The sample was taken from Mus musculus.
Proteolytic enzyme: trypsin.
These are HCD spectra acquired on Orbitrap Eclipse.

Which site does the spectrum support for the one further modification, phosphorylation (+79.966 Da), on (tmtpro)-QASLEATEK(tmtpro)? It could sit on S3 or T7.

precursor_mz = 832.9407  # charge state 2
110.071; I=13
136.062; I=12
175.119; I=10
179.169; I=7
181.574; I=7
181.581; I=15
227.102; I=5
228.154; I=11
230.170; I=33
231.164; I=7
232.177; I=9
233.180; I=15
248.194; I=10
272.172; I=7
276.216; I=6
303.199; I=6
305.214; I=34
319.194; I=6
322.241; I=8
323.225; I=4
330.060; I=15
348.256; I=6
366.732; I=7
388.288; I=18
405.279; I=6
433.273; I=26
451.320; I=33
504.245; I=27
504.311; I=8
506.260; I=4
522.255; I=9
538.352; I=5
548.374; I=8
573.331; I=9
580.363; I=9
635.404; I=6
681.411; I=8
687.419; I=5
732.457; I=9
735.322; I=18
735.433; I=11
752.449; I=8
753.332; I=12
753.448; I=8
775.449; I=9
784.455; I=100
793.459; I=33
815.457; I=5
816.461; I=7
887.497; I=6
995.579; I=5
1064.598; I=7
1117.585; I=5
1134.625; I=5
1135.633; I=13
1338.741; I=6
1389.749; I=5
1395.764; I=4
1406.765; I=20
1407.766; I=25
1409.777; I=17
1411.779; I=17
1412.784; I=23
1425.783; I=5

The location is S3: (tmtpro)-QAS(ph)LEATEK(tmtpro). Checked against y3 at 681.411 and y4 at 752.449: S3 fits, no fit for T7.

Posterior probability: 99%
Interpreted peaks: 305.214 tag ion | 405.279 a1 | 433.273 b1 | 451.320 y1 | 504.311 b2 | 573.331 b3-H3PO4 | 580.363 y2 | 681.411 y3 | 752.449 y4 | 815.457 b5-H3PO4 | 1134.625 y8-H3PO4